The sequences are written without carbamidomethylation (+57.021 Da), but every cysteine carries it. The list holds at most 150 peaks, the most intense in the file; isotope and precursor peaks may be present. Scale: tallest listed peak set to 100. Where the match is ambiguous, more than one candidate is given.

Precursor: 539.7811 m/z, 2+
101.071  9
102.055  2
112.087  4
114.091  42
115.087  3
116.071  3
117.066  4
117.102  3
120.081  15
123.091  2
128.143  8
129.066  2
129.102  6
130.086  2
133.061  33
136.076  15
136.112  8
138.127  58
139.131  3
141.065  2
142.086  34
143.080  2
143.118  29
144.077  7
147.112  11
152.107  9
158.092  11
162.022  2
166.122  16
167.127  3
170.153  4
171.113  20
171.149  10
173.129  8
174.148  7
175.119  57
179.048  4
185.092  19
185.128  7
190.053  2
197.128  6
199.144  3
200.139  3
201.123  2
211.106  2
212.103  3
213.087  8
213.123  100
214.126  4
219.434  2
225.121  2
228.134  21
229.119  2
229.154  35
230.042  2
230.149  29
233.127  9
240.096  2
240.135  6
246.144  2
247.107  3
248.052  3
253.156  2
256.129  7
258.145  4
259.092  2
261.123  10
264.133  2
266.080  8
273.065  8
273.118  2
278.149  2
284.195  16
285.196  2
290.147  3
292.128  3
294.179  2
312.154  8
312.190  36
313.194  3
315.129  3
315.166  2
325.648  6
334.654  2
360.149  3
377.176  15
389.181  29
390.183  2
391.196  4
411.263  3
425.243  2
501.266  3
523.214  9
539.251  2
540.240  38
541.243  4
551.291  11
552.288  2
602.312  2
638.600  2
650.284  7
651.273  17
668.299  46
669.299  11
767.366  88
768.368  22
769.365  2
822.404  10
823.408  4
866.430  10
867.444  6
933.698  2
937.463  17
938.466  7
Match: (+42.01)-VAVVQYSDR (99%)
PTMs: acetylation on the N-terminus | Chemical formula: C47H75N13O16 | Monoisotopic mass: 1077.5455 Da | Mass error: +2.0 ppm | Matched intensity: 57% | Cleavages seen: 7 of 8 | Species: Homo sapiens
Marked peaks: 213.123 -> b2, 767.366 -> y6, 175.119 -> y1, 668.299 -> y5, 114.091 -> a1, 312.190 -> b3, 142.086 -> b1, 143.118 -> internal-AV-CO, 768.368 -> y6 isotope, 228.134 -> internal-VQ, 171.113 -> internal-AV, 651.273 -> y5-NH3, 937.463 -> y8, 284.195 -> a3, 136.076 -> Imm-Y, 377.176 -> y3, 158.092 -> y1-NH3, 669.299 -> y5 isotope, 171.149 -> internal-VV-CO, 866.430 -> y7, 101.071 -> Imm-Q, 523.214 -> y4-NH3, 650.284 -> y5-H2O, 185.128 -> a2, 938.466 -> y8 isotope, 325.648 -> y5-H2O++, 112.087 -> Imm-R-NH3, 214.126 -> b2 isotope, 391.196 -> internal-VQY, 199.144 -> internal-VV, 290.147 -> y2, 313.194 -> b3 isotope, 292.128 -> internal-QY, 360.149 -> y3-NH3, 411.263 -> b4, 200.139 -> internal-VQ-CO, 769.365 -> y6 2nd isotope, 273.118 -> y2-NH3, 294.179 -> b3-H2O, 285.196 -> a3 isotope, 264.133 -> internal-QY-CO, 334.654 -> y5++

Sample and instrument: Derived from Homo sapiens. Recorded for this sample: run type: fraction series; material: post-mortem brain tissue; clinical group: dementia; fraction: ERLIC fraction 08. Digestion protease: trypsin. Which fragmentation method? HCD.